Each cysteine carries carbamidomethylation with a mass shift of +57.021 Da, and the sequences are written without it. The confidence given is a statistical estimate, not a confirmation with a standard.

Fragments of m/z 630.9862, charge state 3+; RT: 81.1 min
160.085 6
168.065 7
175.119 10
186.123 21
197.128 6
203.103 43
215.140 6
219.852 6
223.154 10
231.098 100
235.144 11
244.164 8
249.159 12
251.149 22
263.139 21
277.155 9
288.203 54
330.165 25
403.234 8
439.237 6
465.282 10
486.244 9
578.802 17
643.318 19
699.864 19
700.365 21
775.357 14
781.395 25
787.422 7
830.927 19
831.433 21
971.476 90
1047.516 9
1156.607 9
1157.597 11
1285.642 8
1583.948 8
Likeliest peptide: TEVYIEGKPVNEEDLR
Confidence in the match: 0.99
Modified residues: none
Mass error: -0.2 ppm
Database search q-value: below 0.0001
Labelled peaks:
y1+ 175.119
internal GK 186.123
internal PV 197.128
a2+ 203.103
b2+ 231.098
internal VY-CO 235.144
internal YI-CO 249.159
internal VY 263.139
internal YI 277.155
y2+ 288.203
b3+ 330.165
y3+ 403.234
y8++ 486.244
y10++ 578.802
y11++ 643.318
y12++ 699.864
y12++ isotope 700.365
y6+ 775.357
y13++ 781.395
y14++ 830.927
y14++ isotope 831.433
y8+ 971.476
y10+ 1156.607
y11+ 1285.642

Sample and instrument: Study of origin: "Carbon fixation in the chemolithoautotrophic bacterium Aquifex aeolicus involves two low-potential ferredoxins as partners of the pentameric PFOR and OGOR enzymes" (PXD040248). The sample under study is from Aquifex aeolicus. Experimental condition: strain: VF5; material: cells; medium: SME mineral medium with H2/CO2 and thiosulfate; time: late exponential phase; extract: soluble fraction. Cleaved with trypsin. Acquired on Q Exactive with HCD.